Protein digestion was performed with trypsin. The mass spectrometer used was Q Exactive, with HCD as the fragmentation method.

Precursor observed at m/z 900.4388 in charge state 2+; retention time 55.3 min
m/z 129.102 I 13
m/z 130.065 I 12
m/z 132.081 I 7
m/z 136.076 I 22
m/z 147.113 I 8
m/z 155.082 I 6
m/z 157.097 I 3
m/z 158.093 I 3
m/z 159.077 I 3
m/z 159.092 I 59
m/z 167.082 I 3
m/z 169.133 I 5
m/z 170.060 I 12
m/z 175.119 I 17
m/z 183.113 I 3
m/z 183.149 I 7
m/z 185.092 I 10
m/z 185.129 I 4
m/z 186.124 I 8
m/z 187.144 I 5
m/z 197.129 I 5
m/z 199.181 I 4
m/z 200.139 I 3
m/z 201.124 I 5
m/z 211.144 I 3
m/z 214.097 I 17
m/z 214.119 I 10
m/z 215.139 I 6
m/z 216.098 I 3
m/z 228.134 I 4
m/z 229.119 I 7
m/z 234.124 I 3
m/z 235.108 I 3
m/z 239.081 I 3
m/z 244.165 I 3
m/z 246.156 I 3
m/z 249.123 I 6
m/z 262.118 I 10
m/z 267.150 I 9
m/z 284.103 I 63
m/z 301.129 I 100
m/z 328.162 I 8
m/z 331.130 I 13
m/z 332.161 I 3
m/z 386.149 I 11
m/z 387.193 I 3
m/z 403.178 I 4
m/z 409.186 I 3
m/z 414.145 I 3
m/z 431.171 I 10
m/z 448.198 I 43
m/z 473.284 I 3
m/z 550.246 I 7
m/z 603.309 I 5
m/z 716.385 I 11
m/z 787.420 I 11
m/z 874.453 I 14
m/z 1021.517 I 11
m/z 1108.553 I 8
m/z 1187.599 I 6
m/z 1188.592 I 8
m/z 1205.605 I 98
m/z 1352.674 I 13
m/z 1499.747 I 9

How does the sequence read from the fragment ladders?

Charge 2+ and m/z 900.4388 put the neutral mass of the precursor at 1798.863 Da.

y series, read from the C-terminus, starting from water plus a proton (19.018):
y1 175.119: +156.101 = R
y2 246.156: +71.037 = A
y4 473.284: +227.128 = perhaps A + R, or L/I + N, or Q + V (order unknown)
y6 716.385: +243.101 = perhaps D + Q, or E + N, or G + W (order unknown)
y7 787.420: +71.035 = A
y8 874.453: +87.033 = S
y9 1021.517: +147.064 = F
y10 1108.553: +87.036 = S
y11 1205.605: +97.052 = P
y12 1352.674: +147.069 = F
y13 1499.747: +147.073 = F
Subtract the last y ion from the whole peptide (MH+): 300.12 = perhaps H + Y, or N + W (order unknown)

Starting from a proton (1.007), the b series reads from the N-terminus:
b2 301.129: +300.122 = perhaps H + Y, or N + W (order unknown)
b3 448.198: +147.069 = F

Partial sequence: [gap 300.122]FFPSFSA[gap 243.101][gap 227.128]AR.

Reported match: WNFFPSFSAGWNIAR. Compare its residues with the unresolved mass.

WN weighs 300.122, for the gap of 300.122.
GW weighs 243.101, for the gap of 243.101.
NI weighs 227.127, for the gap of 227.128.
The peptide's calculated mass is 1798.858 Da.

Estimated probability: 99%
Fragment annotation: 157.097 -> int PS-CO | 158.093 -> y1-NH3 | 159.077 -> int SA | 159.092 -> imm(W) | 167.082 -> int PS-H2O | 175.119 -> y1 | 185.092 -> int PS | 185.129 -> int IA | 200.139 -> int NI-CO | 216.098 -> int SAG | 228.134 -> int NI | 234.124 -> int NF-CO | 235.108 -> int SF | 246.156 -> y2 | 262.118 -> int NF | 284.103 -> b2-NH3 | 301.129 -> b2 | 332.161 -> int FPS | 409.186 -> int NFF | 431.171 -> b3-NH3 | 448.198 -> b3 | 473.284 -> y4 | 603.309 -> y11^2 | 716.385 -> y6 | 787.420 -> y7 | 874.453 -> y8 | 1021.517 -> y9 | 1108.553 -> y10 | 1187.599 -> y11-H2O | 1205.605 -> y11 | 1352.674 -> y12 | 1499.747 -> y13